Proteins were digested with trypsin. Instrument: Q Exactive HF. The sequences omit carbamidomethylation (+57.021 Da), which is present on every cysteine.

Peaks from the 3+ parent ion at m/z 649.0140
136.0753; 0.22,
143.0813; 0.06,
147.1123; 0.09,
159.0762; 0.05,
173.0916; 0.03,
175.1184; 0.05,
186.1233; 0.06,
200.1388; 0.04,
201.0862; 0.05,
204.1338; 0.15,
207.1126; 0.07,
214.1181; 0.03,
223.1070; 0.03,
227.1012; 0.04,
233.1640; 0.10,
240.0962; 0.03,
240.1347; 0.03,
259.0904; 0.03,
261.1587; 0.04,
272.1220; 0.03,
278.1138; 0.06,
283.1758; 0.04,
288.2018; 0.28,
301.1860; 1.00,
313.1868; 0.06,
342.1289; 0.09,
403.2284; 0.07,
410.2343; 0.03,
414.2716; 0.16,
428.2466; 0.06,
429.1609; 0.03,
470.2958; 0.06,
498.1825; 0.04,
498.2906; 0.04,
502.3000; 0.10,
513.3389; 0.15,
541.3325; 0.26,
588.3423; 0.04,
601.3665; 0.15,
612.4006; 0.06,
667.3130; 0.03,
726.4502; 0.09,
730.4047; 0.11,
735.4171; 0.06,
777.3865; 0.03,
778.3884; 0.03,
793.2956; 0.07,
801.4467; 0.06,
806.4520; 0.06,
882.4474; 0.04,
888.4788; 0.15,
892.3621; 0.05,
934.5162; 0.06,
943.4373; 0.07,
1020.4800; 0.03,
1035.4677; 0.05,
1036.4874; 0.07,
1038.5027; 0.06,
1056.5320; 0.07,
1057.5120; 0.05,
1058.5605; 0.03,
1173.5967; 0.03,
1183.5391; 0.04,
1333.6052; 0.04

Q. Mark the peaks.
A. 136.08 [imm(Y)], 147.11 [y1], 186.12 [y2-H2O], 200.14 [b2], 204.13 [y2], 214.12 [int(NV)], 227.10 [int(PE)], 278.11 [int(YN)], 283.18 [y3-H2O], 301.19 [y3], 313.19 [int(NVV)], 342.13 [int(PED)], 410.23 [b4-H2O], 414.27 [y4], 428.25 [b4], 429.16 [int(PEDS)], 470.30 [int(KLDI)], 513.34 [y5], 541.33 [b5], 612.40 [y6], 667.31 [b12++], 726.45 [y7], 882.45 [b8], 1038.50 [b10-H2O], 1056.53 [b10], 1333.61 [b12]

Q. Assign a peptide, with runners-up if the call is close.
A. AKLDIPEDSSYNVVIPGK
Chance of being right: 0.99
Probably co-isolated: AAEELEKDGISAEVVDLR [z=3] - 143.08 [b2], 175.12 [y1], 272.12 [b3], 288.20 [y2], 403.23 [y3], 502.30 [y4], 601.37 [y5], 730.40 [y6], 801.45 [y7], 888.48 [y8], 943.44 [b9]